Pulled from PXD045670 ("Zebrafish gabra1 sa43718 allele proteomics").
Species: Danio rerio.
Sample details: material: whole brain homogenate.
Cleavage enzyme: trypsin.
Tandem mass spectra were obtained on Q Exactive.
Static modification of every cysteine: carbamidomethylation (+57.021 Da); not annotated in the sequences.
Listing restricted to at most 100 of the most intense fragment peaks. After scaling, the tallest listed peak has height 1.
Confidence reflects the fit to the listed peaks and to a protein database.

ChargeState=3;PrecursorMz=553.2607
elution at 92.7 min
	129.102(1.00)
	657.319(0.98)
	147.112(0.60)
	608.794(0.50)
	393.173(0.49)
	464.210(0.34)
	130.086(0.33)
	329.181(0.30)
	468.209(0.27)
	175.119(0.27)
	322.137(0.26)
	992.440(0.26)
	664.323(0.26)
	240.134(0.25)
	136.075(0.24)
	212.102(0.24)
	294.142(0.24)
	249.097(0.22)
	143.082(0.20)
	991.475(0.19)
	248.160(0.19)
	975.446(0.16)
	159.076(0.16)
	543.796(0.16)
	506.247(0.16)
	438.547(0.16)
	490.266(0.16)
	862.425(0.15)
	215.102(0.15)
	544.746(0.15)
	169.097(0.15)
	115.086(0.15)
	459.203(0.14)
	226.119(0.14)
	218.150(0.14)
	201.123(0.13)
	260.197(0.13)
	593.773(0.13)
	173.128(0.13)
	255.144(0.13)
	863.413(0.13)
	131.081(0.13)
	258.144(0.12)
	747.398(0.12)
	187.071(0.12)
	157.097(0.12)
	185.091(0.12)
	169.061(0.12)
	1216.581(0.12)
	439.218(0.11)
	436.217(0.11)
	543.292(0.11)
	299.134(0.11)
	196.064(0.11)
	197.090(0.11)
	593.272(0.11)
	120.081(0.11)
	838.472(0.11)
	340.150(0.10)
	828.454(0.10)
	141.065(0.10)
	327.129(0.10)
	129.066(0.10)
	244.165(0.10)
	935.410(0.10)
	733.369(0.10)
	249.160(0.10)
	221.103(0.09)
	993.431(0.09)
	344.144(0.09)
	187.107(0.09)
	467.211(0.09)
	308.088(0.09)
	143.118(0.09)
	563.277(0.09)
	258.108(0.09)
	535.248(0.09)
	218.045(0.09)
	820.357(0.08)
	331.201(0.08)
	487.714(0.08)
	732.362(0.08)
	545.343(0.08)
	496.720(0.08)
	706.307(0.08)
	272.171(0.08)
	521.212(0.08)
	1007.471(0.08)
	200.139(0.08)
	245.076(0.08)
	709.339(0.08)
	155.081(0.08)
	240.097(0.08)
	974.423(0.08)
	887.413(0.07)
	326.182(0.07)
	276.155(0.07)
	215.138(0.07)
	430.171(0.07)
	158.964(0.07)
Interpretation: EGASPPQEDSDLERK (98%)
Elemental formula: C67H108N20O29; Theoretical neutral mass: 1656.7591 Da; Precursor error: +0.7 ppm; Bonds covered: 9 of 14; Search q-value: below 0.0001; Species: Danio rerio; Measured neutral mass: 1656.760 Da; Order not shown by the fragments: E1-G2, P6-Q7, S10-D11, L12-R14
Labelled peaks:
mz,ion
147.112,y1+
545.343,y4+
747.398,y6+
862.425,y7+
991.475,y8+
1216.581,y10+
608.794,y10++
657.319,y11++
187.071,b2+
258.108,b3+
129.102,y1-H2O+
130.086,y1-NH3+
169.061,b2-H2O+
240.097,b3-H2O+
327.129,b4-H2O+
159.076,a2+